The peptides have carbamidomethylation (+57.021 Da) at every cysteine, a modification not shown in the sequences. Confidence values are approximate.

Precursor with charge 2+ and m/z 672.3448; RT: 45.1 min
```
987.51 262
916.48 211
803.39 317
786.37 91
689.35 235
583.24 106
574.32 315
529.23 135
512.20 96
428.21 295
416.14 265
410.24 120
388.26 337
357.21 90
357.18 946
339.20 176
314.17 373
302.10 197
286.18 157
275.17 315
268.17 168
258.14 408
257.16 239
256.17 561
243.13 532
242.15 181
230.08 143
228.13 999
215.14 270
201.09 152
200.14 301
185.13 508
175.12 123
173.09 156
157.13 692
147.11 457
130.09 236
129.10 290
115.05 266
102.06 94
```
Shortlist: {"[Carbamyl]-AIEALNDGELQK": 0.99}
Mods: carbamylation on the N-terminus
Elemental formula: C56H94N16O22
Precursor mass error: +1.6 ppm
Bond coverage: 10 of 11
Stretches of unproven order: G8-E9
Fragment matches: [(102.06, "immonium E"), (115.05, "b1+"), (129.10, "y1-H2O+"), (130.09, "y1-NH3+"), (147.11, "y1+"), (157.13, "internal AL-CO"), (173.09, "internal EA-CO"), (185.13, "internal AL"), (200.14, "a2+"), (201.09, "internal EA"), (215.14, "internal IE-CO"), (228.13, "b2+"), (230.08, "internal ND"), (242.15, "internal LQ"), (243.13, "internal IE"), (257.16, "y2-H2O+"), (258.14, "y2-NH3+"), (275.17, "y2+"), (302.10, "internal DGE"), (314.17, "internal IEA"), (357.18, "b3+"), (388.26, "y3+"), (416.14, "internal NDGE"), (428.21, "b4+"), (574.32, "y5+"), (689.35, "y6+"), (786.37, "y7-NH3+"), (803.39, "y7+"), (916.48, "y8+"), (987.51, "y9+")]

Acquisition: organism=Homo sapiens. Experimental condition: clinical group: histologically normal; time: adult; material: monocytes; extract: basic reversed-phase peptide fractionation; method: basic reversed-phase fractionation, LTQ Orbitrap Velos; fraction: 22. The fragments were produced by HCD.